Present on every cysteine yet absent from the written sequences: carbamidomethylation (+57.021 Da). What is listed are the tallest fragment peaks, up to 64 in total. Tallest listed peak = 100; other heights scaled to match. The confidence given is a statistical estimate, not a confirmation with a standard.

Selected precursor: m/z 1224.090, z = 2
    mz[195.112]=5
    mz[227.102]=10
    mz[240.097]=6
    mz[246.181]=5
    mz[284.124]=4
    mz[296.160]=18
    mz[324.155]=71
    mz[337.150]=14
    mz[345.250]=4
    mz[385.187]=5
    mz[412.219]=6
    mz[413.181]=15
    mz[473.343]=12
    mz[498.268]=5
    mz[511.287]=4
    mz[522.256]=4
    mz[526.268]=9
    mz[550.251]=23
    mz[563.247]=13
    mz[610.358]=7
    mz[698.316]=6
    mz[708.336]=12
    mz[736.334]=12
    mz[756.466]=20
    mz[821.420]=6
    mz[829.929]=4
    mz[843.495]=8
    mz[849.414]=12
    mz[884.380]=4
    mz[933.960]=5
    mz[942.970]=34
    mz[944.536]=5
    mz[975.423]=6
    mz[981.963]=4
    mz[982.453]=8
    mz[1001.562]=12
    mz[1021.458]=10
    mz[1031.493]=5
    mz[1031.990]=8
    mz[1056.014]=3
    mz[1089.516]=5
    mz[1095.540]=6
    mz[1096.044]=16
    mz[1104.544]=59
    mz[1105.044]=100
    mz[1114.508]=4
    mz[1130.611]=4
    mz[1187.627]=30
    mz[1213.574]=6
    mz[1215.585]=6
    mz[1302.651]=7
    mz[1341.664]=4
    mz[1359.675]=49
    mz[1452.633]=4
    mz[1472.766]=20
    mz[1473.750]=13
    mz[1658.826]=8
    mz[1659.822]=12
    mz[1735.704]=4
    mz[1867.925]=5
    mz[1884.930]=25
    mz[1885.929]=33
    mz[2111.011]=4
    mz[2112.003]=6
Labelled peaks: y2 246.181 | y3 345.250 | y4 473.343 | y7 756.466 | y8 843.495 | y9 944.536 | y10 1001.562 | y11 1130.611 | y12 1187.627 | y13 1302.651 | y14 1359.675 | y15 1472.766 | y16 1658.826 | y16^2 829.929 | y18 1884.930 | y18^2 942.970 | y20 2111.011 | y20^2 1056.014 | y21^2 1104.544 | b2 240.097 | b3 337.150 | b5 563.247 | b8 975.423 | y14-H2O 1341.664 | y16-NH3^2 821.420 | y18-NH3 1867.925 | y18-H2O^2 933.960 | y21-H2O^2 1095.540 | y21-NH3^2 1096.044 | parent-NH3^2 1215.585 | PP internal 195.112 | PE internal 227.102 | PAD internal 284.124 | PPE internal 324.155 | PADK internal 412.219 | PEW internal 413.181 | PADKV internal 511.287 | PEWI internal 526.268 | PPEPE internal 550.251 | PADKVV internal 610.358 | PEWIGD internal 698.316 | PPEPEW internal 736.334 | y21^2 iso1 1105.044 | y16 iso1 1659.822 | y18 iso1 1885.929 | y20 iso1 2112.003
Proposed sequence: [Gln->pyro-Glu]-QQPPEPEWIGDGEGTSPADKVVK (almost certain, 99%)
Calculated monoisotopic mass: 2446.1652 Da; Matched intensity: 85%; From protein: ATP-binding cassette sub-family F member 1 (Abcf1, Q6P542); Residues: 7-29

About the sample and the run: Organism of origin: Mus musculus. Conditions of this sample: strain: B16F10; material: cells; genotype: stable expression of TurboID-MFN2; extract: streptavidin pull-down of biotinylated proteins. enzyme=trypsin. Tandem mass spectra were obtained on Q Exactive by means of HCD fragmentation.